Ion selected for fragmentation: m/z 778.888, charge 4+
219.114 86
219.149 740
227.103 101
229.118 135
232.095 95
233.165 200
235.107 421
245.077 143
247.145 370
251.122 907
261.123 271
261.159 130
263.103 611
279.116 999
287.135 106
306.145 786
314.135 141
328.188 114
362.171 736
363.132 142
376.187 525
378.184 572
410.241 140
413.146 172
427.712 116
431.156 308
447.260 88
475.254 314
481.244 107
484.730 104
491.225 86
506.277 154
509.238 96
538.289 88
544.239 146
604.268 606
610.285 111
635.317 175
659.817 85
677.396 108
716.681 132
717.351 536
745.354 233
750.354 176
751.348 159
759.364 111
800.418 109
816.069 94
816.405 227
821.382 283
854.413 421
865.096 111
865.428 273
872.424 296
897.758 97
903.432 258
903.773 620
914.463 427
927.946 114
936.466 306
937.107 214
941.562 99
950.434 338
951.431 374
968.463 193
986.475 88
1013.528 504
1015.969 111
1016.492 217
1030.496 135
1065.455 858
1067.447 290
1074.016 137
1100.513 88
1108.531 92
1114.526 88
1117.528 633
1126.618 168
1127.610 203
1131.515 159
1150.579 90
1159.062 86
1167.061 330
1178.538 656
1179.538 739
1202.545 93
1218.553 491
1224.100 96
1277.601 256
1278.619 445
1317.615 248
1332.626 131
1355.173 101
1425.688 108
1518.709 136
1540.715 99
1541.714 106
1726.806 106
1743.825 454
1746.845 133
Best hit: SAFVDFLVSSGMKPESIVSYNHLGNNDGK 90%
PTMs: none
Monoisotopic mass: 3111.4971 Da
Share of listed intensity explained: 42%
Backbone bonds with an ion: 18 of 28
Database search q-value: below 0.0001
Residues whose order the peaks leave open: S1-F3, G11-M12, P14-E15, S16-I17, G24-K29
Marked peaks: 306.145 b3, 362.171 internal FVD, 1117.528 y21++, 903.773 y25+++ isotope, 604.268 y6, 717.351 y7, 376.187 internal DFL, 1218.553 y11, 1743.825 y16, 854.413 y8, 951.431 y9-NH3, 950.434 y9-H2O, 1167.061 y22++, 475.254 internal VDFL, 936.466 y17++, 872.424 y16++, 865.428 y24+++ isotope, 903.432 y25+++, 1317.615 y12, 745.354 y21+++, 816.405 y23+++ isotope, 968.463 y9, 1131.515 y10, 363.132 internal SSGM, 314.135 internal PES, 1074.016 y20++, 1030.496 y19++, 427.712 y8++, 927.946 y17-NH3++, 865.096 y24+++, 759.364 y14++, 1726.806 y16-NH3, 484.730 y9++, 509.238 internal FVDF, 232.095 internal SSG, 816.069 y23+++, 1108.531 y21-H2O++, 447.260 internal FLVS
Further peaks fit a co-eluting peptide: MFVLDEADEMLSR (2+, m/z 778.36): 279.116 b2, 378.184 b3, 506.277 y4, 635.317 y5, 821.382 y7, 1065.455 y9, 1178.538 y10, 1277.601 y11

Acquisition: Proteins were proteolysed with trypsin. Fragmentation: HCD.